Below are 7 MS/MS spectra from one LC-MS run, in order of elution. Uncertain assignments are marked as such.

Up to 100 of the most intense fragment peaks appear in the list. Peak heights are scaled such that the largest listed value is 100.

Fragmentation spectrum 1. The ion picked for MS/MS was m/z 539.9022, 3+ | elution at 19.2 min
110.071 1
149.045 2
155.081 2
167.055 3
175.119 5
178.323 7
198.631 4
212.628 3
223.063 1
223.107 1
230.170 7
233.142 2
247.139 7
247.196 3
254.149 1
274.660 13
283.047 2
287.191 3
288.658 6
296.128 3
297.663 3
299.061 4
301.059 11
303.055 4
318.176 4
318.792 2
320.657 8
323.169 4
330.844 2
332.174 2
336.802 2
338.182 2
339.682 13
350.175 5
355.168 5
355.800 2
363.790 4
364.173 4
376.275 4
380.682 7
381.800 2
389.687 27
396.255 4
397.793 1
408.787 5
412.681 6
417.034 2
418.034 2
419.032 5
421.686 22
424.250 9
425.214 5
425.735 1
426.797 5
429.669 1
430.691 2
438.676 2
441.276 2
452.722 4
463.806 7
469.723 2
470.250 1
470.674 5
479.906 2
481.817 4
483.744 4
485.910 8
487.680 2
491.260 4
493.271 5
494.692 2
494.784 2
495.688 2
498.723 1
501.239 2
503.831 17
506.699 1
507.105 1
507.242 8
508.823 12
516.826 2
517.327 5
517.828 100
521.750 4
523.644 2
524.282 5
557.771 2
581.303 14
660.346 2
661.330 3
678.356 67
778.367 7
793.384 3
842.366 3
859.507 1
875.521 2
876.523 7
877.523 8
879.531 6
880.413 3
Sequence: [TMT6plex]-GHS[Phospho]M[Oxidation]SDPGVSYR (confident)
Modified residues: a TMT 6/10/11-plex tag on the N-terminus, phosphorylation on S3 and oxidation on M4 | Protein match: Pyruvate dehydrogenase E1 component subunit alpha, somatic form, mitochondrial (Pdha1, P35486) | Taxon: Mus musculus | Neutral mass: 1616.685 Da
Ion assignments: [(678.356, "y6"), (421.686, "b6-H3PO4²⁺"), (581.303, "y5"), (339.682, "y6²⁺"), (424.250, "b2"), (320.657, "b4-H3PO4²⁺"), (507.242, "precursor-H3PO4³⁺"), (230.170, "tag ion"), (247.139, "b3-H3PO4²⁺"), (524.282, "y4"), (425.214, "y3"), (470.674, "b6²⁺"), (175.119, "y1"), (493.271, "b3-H3PO4"), (396.255, "a2"), (364.173, "b5-H3PO4²⁺"), (212.628, "b2²⁺"), (287.191, "b1"), (296.128, "b3²⁺"), (842.366, "b6-H3PO4"), (880.413, "y8"), (793.384, "y7"), (661.330, "y6-NH3"), (338.182, "y2"), (660.346, "y6-H2O"), (254.149, "internal PGV"), (498.723, "b8-H3PO4²⁺"), (110.071, "immonium H")]

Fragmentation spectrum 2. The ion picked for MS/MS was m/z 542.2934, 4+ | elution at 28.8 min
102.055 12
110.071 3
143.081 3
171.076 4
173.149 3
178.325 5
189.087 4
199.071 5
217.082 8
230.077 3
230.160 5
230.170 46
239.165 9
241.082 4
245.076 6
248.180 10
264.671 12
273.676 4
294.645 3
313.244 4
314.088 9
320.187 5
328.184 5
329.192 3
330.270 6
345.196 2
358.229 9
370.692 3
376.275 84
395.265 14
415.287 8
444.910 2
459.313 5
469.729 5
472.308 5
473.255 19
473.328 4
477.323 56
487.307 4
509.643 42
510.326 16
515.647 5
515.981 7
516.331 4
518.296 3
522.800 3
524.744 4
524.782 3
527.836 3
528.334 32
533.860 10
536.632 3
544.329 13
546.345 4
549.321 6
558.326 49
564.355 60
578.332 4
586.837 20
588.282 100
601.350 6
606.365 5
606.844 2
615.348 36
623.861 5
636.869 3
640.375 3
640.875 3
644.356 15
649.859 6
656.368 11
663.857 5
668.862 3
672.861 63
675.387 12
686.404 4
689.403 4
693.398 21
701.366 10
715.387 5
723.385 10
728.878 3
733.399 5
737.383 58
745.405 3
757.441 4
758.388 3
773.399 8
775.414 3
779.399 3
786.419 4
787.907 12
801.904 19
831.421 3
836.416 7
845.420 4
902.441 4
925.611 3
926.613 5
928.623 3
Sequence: [TMT6plex]-QDDLGK[TMT6plex]GGN[Deamidated]EESTK[TMT6plex] (confident)
Modified residues: a TMT 6/10/11-plex tag on the N-terminus, a TMT 6/10/11-plex tag on K6, deamidation on N9 and a TMT 6/10/11-plex tag on K14 | Protein match: Superoxide dismutase [Cu-Zn] (Sod1, P08228) | Taxon: Mus musculus | Neutral mass: 2165.144 Da
Ion assignments: [(588.282, "b3"), (376.275, "y1"), (672.861, "b9²⁺"), (564.355, "y3"), (737.383, "b10²⁺"), (477.323, "y2"), (558.326, "b6²⁺"), (230.170, "tag ion"), (615.348, "b8²⁺"), (693.398, "y4"), (586.837, "b7²⁺"), (801.904, "b11²⁺"), (473.255, "b2"), (102.055, "immonium E"), (675.387, "y4-H2O"), (701.366, "b4"), (358.229, "b1"), (239.165, "y2²⁺"), (217.082, "internal ES"), (415.287, "internal GK[TMT6plex]"), (836.416, "b12-H2O²⁺"), (245.076, "internal N[Deamidated]E"), (549.321, "b6-H2O²⁺"), (733.399, "y10²⁺"), (230.160, "y2-H2O²⁺"), (199.071, "internal ES-H2O"), (459.313, "y2-H2O"), (663.857, "b9-H2O²⁺"), (472.308, "internal GK[TMT6plex]G"), (845.420, "b12²⁺"), (171.076, "internal ST-H2O"), (546.345, "y3-H2O"), (189.087, "internal ST"), (273.676, "y3-H2O²⁺"), (758.388, "b5"), (230.077, "internal GGN[Deamidated]")]

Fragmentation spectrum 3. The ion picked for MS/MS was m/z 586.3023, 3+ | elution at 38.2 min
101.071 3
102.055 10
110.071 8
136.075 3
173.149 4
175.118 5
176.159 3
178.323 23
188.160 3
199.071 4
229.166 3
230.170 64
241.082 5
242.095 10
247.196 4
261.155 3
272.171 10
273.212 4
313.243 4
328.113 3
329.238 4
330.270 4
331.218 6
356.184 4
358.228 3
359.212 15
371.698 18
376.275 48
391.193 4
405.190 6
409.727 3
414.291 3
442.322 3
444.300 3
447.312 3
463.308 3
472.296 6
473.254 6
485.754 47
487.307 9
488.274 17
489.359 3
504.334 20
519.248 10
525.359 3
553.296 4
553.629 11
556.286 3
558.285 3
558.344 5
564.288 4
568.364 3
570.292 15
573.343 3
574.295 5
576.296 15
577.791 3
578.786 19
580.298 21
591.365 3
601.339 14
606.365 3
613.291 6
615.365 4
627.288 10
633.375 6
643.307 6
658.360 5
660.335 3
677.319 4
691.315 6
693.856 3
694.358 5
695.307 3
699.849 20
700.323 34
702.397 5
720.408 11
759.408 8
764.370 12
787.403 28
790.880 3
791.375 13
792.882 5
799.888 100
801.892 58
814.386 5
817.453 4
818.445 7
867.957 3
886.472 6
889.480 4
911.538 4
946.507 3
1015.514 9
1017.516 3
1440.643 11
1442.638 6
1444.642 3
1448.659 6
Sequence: [TMT6plex]-ELEGEVESEQK[TMT6plex] with a sodium ion in place of a proton (+21.982 Da); the site is not settled (fairly confident)
Protein match: Myosin-2 (Myh2, G3UW82) | Taxon: Mus musculus | Neutral mass: 1755.885 Da
Ion assignments: [(230.170, "tag ion"), (376.275, "y1"), (485.754, "y6²⁺"), (787.403, "b5"), (580.298, "precursor-H2O³⁺"), (504.334, "y2"), (699.849, "y10²⁺"), (578.786, "y8²⁺"), (359.212, "b1"), (601.339, "b3"), (720.408, "y4"), (102.055, "immonium E"), (487.307, "y2-NH3"), (759.408, "a5"), (633.375, "y3"), (331.218, "a1"), (472.296, "b2"), (643.307, "y9²⁺"), (886.472, "b6"), (658.360, "b4"), (702.397, "y4-H2O"), (615.365, "y3-H2O"), (573.343, "a3"), (444.300, "a2"), (101.071, "immonium Q")]

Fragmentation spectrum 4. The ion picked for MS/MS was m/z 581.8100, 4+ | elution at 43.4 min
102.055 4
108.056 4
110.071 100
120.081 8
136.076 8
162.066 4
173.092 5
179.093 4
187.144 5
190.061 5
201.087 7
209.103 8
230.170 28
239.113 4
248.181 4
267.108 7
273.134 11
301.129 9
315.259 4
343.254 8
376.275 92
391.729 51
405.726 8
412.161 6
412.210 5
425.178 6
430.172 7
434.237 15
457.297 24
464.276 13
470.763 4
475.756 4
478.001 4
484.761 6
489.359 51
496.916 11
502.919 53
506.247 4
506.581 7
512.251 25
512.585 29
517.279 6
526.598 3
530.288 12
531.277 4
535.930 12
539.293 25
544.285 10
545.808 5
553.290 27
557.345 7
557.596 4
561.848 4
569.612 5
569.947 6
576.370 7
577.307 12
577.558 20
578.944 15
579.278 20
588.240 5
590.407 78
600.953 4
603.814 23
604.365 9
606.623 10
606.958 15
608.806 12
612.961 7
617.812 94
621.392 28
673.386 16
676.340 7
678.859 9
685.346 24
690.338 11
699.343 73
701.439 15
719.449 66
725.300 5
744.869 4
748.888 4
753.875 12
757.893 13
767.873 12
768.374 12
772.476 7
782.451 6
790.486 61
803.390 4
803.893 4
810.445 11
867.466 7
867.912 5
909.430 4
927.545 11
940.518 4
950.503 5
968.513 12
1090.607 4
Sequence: [TMT6plex]-LNFS[Dehydrated]HGTHEYHAETIK[TMT6plex] (fairly confident)
Modified residues: a TMT 6/10/11-plex tag on the N-terminus, dehydration on S4 and a TMT 6/10/11-plex tag on K16 | Protein match: Pyruvate kinase PKM (Pkm, P52480) | Taxon: Mus musculus | Neutral mass: 2323.211 Da
Ion assignments: [(110.071, "immonium H"), (617.812, "b9²⁺"), (376.275, "y1"), (590.407, "y3"), (699.343, "b10²⁺"), (719.449, "y4"), (790.486, "y5"), (489.359, "y2"), (512.585, "b11³⁺+i"), (230.170, "tag ion"), (553.290, "b8²⁺"), (512.251, "b11³⁺"), (457.297, "b2"), (577.558, "precursor-NH3⁴⁺"), (579.278, "b13³⁺+i"), (673.386, "b4"), (434.237, "b6²⁺"), (701.439, "y4-H2O"), (578.944, "b13³⁺"), (464.276, "y6²⁺"), (757.893, "y11²⁺"), (768.374, "b11²⁺+i"), (608.806, "b9-H2O²⁺"), (767.873, "b11²⁺"), (577.307, "precursor-H2O⁴⁺"), (535.930, "b12³⁺"), (968.513, "b7"), (927.545, "y6"), (810.445, "b5"), (273.134, "internal YH-CO"), (690.338, "b10-H2O²⁺"), (544.285, "b8-H2O²⁺"), (301.129, "internal YH"), (678.859, "y9²⁺"), (604.365, "b3"), (209.103, "internal HA"), (343.254, "b1"), (405.726, "b5²⁺"), (120.081, "immonium F"), (136.076, "immonium Y"), (201.087, "internal AE"), (867.466, "b6"), (772.476, "y5-H2O"), (267.108, "internal HE"), (576.370, "a3"), (430.172, "internal HEY"), (484.761, "b7²⁺"), (425.178, "internal GTHE"), (782.451, "a5"), (412.161, "internal HEY-H2O"), (173.092, "internal AE-CO"), (545.808, "y7²⁺"), (867.912, "b13²⁺"), (950.503, "b7-H2O"), (412.210, "b9³⁺"), (803.893, "b12²⁺+i"), (909.430, "b14-H2O²⁺"), (475.756, "b7-H2O²⁺"), (1090.607, "y7"), (748.888, "y11-H2O²⁺"), (239.113, "internal TH"), (315.259, "a1"), (940.518, "a7"), (803.390, "b12²⁺"), (102.055, "immonium E")]

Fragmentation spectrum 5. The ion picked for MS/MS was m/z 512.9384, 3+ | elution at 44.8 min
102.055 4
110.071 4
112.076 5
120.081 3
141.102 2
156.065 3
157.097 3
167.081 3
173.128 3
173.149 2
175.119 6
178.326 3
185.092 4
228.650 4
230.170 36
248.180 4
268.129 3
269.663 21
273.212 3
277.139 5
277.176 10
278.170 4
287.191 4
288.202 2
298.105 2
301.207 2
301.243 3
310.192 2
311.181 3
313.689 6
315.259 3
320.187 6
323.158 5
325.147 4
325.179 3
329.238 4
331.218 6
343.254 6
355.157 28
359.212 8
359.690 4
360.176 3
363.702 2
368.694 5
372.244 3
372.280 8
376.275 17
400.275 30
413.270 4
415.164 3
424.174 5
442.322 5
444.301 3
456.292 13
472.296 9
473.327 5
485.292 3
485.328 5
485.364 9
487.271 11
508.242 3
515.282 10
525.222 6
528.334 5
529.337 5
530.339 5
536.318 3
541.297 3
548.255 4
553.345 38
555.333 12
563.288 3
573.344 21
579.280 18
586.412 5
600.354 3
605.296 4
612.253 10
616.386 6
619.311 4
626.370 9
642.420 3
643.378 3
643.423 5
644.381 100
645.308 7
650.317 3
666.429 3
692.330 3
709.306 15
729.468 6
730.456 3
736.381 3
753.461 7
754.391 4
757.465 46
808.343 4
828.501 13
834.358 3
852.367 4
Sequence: [TMT6plex]-EITALAPSTM[Dioxidation]EI (fairly confident)
Modified residues: a TMT 6/10/11-plex tag on the N-terminus and dioxidation on M10 | Protein match: Cytoskeletal beta-actin (Actb, O89054) | Taxon: Mus musculus | Neutral mass: 1535.793 Da
Ion assignments: [(644.381, "b4"), (757.465, "b5"), (230.170, "tag ion"), (573.344, "b3"), (709.306, "y6"), (828.501, "b6"), (555.333, "b3-H2O"), (612.253, "y5"), (626.370, "b4-H2O"), (472.296, "b2"), (359.212, "b1"), (616.386, "a4"), (525.222, "y4"), (729.468, "a5"), (331.218, "a1"), (424.174, "y3"), (102.055, "immonium E"), (444.301, "a2")]

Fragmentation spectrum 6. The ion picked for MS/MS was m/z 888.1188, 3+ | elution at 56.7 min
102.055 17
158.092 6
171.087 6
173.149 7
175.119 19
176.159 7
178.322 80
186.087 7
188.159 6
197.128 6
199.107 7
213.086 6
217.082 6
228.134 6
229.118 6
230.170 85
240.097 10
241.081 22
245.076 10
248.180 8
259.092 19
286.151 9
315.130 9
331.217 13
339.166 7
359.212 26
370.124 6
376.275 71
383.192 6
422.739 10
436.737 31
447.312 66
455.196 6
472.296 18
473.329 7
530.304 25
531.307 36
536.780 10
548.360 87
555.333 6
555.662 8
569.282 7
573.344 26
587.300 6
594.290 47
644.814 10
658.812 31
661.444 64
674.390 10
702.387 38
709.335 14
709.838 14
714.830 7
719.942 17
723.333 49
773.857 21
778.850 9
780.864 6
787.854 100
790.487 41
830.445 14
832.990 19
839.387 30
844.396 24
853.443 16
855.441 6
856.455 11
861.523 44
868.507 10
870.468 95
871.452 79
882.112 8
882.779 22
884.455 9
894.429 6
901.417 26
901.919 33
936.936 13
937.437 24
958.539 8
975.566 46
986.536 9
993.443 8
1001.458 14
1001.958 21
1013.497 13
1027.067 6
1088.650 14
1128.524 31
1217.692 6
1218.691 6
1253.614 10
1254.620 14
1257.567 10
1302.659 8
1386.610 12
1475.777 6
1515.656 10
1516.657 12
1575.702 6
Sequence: [TMT6plex]-EVT[Formyl]ERAEDEEEINAELTAK[TMT6plex] (fairly confident)
Modified residues: a TMT 6/10/11-plex tag on the N-terminus, formylation on T3 and a TMT 6/10/11-plex tag on K19 | Neutral mass: 2661.335 Da
Ion assignments: [(787.854, "b11²⁺"), (548.360, "y3"), (230.170, "tag ion"), (376.275, "y1"), (447.312, "y2"), (661.444, "y4"), (723.333, "b10²⁺"), (594.290, "b8²⁺"), (975.566, "y7"), (861.523, "y6"), (790.487, "y5"), (901.919, "b13²⁺+i"), (658.812, "b9²⁺"), (436.737, "b5²⁺"), (901.417, "b13²⁺"), (359.212, "b1"), (844.396, "b12²⁺"), (937.437, "b14²⁺+i"), (241.081, "internal T[Formyl]E-H2O"), (1001.958, "b15²⁺+i"), (259.092, "internal T[Formyl]E"), (102.055, "immonium E"), (1001.458, "b15²⁺"), (1088.650, "y8"), (331.217, "a1"), (936.936, "b14²⁺"), (245.076, "internal ED"), (536.780, "b7²⁺"), (286.151, "internal ER"), (315.130, "internal NAE"), (778.850, "b11-H2O²⁺"), (882.112, "precursor-H2O³⁺"), (958.539, "y7-NH3"), (186.087, "internal NA"), (1218.691, "y9+i"), (1475.777, "y11"), (855.441, "b5-NH3"), (228.134, "internal IN"), (1217.692, "y9"), (229.118, "internal VT[Formyl]"), (217.082, "internal ED-CO"), (158.092, "internal NA-CO")]

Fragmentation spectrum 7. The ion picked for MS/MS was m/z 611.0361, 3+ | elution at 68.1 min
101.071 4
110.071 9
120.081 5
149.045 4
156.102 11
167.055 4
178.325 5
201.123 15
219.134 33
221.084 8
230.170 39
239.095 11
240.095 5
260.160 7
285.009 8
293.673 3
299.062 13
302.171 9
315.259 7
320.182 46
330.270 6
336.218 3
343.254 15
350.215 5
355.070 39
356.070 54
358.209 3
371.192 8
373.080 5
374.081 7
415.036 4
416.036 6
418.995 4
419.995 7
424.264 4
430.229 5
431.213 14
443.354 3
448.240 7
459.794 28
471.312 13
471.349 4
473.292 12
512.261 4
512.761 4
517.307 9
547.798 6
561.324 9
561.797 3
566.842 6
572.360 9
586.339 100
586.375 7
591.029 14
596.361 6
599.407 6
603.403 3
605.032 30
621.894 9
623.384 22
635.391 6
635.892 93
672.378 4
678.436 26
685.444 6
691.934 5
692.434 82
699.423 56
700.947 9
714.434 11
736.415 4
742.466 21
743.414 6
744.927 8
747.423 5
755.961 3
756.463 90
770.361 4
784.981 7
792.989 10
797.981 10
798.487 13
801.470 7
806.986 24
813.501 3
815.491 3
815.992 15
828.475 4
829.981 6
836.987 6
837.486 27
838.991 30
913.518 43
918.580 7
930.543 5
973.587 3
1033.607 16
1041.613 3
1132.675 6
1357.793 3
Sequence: none found
Neutral mass: 1830.086 Da

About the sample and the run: Source species: Mus musculus. The sample: strain: C57BL/6J; material: quadriceps muscle; extract: TiO2 phosphopeptide enrichment (acetyl-lysine flow-through); sex: female; mixed groups: young, aged, aged + Corylin, pooled reference. Proteins were digested with trypsin. The data come from Orbitrap Fusion Lumos.